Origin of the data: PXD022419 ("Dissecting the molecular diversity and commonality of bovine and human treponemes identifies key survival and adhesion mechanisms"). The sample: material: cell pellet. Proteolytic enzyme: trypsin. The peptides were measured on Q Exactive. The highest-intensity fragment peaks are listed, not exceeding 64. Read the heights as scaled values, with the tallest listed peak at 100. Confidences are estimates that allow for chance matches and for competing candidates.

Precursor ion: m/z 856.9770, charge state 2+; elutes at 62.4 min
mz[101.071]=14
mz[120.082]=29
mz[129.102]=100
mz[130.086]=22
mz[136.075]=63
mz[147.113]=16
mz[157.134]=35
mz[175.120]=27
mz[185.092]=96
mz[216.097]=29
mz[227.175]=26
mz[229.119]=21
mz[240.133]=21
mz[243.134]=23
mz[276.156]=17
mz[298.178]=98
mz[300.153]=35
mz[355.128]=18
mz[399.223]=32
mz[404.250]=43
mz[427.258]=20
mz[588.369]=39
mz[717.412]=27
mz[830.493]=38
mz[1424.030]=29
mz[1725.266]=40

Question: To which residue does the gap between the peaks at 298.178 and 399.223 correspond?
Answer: gap=101.045; residue=threonine (T); residue mass=101.048

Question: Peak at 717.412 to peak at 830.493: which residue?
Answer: Spacing 113.081 -> leucine or isoleucine (L/I), residue mass 113.084.

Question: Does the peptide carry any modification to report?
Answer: Yes - acetylation on the N-terminus.

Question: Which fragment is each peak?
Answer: 147.113 y1 +K, 276.156 y2 +E, 404.250 y3 +K, 588.369 y5 +AI, 717.412 y6 +E, 830.493 y7 +I, 185.092 b2 +[Acetyl]-AA, 298.178 b3 +L, 399.223 b4 +T, 129.102 y1-H2O, 130.086 y1-NH3, 216.097 TN internal, 227.175 II internal, 243.134 IE internal, 101.071 imm. Q

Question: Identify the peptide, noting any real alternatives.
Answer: [Acetyl]-AALTNEQIIEAIKEK 0.99

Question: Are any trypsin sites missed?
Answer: After K13; 1 in total.